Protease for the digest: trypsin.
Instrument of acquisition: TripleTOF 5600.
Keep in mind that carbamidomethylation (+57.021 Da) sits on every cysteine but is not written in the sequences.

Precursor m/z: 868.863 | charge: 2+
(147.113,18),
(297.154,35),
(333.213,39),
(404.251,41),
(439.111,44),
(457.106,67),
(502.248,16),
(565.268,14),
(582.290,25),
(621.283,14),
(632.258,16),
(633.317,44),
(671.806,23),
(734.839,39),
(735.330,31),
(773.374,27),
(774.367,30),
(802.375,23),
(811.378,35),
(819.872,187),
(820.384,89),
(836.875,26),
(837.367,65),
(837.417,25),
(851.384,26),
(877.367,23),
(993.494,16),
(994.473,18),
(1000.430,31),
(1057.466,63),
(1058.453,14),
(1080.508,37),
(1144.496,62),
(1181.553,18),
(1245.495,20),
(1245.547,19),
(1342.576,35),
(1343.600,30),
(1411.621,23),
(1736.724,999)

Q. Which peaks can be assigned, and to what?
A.
ion	m/z
y1	147.113
b4-H3PO4	297.154
y3	333.213
y4	404.251
y5-NH3	502.248
b7-H3PO4	582.290
y6	633.317
y13^2	671.806
y8-CH4SO	773.374
b9-H3PO4	802.375
precursor-H3PO4^2	819.872
y8	837.367
y9	1000.430
y10	1057.466
y11	1144.496
y12	1245.547
y13	1342.576
y14-H3PO4	1411.621
precursor	1736.724

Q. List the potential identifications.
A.
- GLGS[Phospho]PTSGYGM[Oxidation]NDASVK (0.99)

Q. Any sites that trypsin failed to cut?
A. No missed sites.

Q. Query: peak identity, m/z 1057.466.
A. At m/z 1057.466: y10, corresponding to the last 10 residues (GYGMNDASVK), charge 1+.

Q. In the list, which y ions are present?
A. y1, y3, y4, y6, y8, y9, y10, y11, y12 and y13.